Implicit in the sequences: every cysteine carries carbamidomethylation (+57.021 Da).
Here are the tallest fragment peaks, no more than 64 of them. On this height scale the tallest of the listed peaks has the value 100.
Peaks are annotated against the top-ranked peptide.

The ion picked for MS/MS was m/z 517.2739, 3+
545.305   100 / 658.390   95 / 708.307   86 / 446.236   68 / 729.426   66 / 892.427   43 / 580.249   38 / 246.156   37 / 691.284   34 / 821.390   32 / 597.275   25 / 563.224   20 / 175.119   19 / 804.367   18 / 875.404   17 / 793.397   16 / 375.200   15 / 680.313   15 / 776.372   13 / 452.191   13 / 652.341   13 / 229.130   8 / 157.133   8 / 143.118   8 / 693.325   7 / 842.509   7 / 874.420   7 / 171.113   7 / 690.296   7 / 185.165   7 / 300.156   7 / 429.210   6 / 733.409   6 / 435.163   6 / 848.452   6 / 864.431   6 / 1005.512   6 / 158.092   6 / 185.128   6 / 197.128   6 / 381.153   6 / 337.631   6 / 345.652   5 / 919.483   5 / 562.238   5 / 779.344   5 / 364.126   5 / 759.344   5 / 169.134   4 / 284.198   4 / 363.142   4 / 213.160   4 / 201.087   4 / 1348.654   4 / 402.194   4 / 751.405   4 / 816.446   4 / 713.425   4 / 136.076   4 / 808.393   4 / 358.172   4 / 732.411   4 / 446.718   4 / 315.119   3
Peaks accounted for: internal-VA-CO = 143.12 | internal-LA-CO = 157.13 | y1-NH3 = 158.09 | internal-VA = 171.11 | y1 = 175.12 | internal-LA = 185.13 | internal-IV-CO = 185.17 | internal-AE = 201.09 | internal-IV = 213.16 | y2-NH3 = 229.13 | y2 = 246.16 | internal-AIV = 284.20 | internal-VAE = 300.16 | b6-H2O^2 = 345.65 | y3-NH3 = 358.17 | b3-H2O = 363.14 | b3-NH3 = 364.13 | y3 = 375.20 | b3 = 381.15 | b7-H2O^2 = 402.19 | y4-NH3 = 429.21 | b4-NH3 = 435.16 | y4 = 446.24 | b8^2 = 446.72 | b4 = 452.19 | y5 = 545.31 | b5-H2O = 562.24 | b5-NH3 = 563.22 | b5 = 580.25 | y6 = 658.39 | a6 = 680.31 | b6-H2O = 690.30 | b6-NH3 = 691.28 | b6 = 708.31 | y7 = 729.43 | a7 = 793.40 | b7-NH3 = 804.37 | b7 = 821.39 | y8 = 842.51 | a8 = 864.43 | b8-H2O = 874.42 | b8-NH3 = 875.40 | b8 = 892.43 | b9 = 1005.51
Candidates:
* QDHAQQLAIVAEAR	very high
Share of listed intensity explained: 87%
Cleavages seen: 11 of 13
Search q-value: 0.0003
Protein match: Nuclear mitotic apparatus protein 1 (Numa1, E9Q7G0)
Observed mass: 1548.800 Da
Order not fixed by the main ion series: Q1-H3

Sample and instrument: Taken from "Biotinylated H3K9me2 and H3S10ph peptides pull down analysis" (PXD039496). Taxonomy: Mus musculus. The sample: strain: EGFP-SSC cell line; material: spermatogonial stem cell lysate; treatment: H3K9me2 peptide bait; time: 48 h differentiation co-culture; extract: biotin-streptavidin peptide pull-down, on-bead digest. The protease used was trypsin. Data were collected on Orbitrap Fusion Lumos. Peaks come from MaxQuant's processed lists, in which most multiply charged fragments are given as 1+.